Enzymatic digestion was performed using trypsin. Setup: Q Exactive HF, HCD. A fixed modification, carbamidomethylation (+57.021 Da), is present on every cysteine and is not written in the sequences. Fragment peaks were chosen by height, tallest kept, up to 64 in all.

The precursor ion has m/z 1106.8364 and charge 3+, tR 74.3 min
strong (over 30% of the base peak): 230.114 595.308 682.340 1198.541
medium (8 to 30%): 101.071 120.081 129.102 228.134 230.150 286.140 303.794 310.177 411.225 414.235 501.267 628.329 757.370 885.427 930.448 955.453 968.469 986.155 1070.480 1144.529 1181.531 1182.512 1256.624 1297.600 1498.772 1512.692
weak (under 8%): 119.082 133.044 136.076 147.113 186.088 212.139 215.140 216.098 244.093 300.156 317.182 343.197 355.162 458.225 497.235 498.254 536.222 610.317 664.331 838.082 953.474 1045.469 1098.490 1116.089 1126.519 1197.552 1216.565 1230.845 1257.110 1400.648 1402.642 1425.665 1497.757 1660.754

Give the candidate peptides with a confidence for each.
1. TQLDGLEQCVANAGSDFSQVQDCISPSTKY (99%)

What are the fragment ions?
310.177: y2
411.225: y3
498.254: y4
595.308: y5
682.340: y6
955.453: y8
1070.480: y9
1198.541: y10
1297.600: y11
1425.665: y12
1512.692: y13
230.114: b2
343.197: b3
458.225: b4
628.329: b6
757.370: b7
885.427: b8
1045.469: b9
1144.529: b10
1400.648: b13
664.331: y6-H2O
497.235: b5-H2O
610.317: b6-H2O
1126.519: b10-H2O
1197.552: b11-H2O
186.088: internal-AN
212.139: internal-TK-H2O
216.098: internal-SQ
228.134: internal-QV
230.150: internal-TK
244.093: internal-QD
286.140: internal-LDG
300.156: internal-GLE
317.182: internal-STK
414.235: internal-PSTK
101.071: imm Q
120.081: imm F
133.044: imm C(cam)
136.076: imm Y

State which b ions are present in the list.
b2, b3, b4, b6, b7, b8, b9, b10 and b13.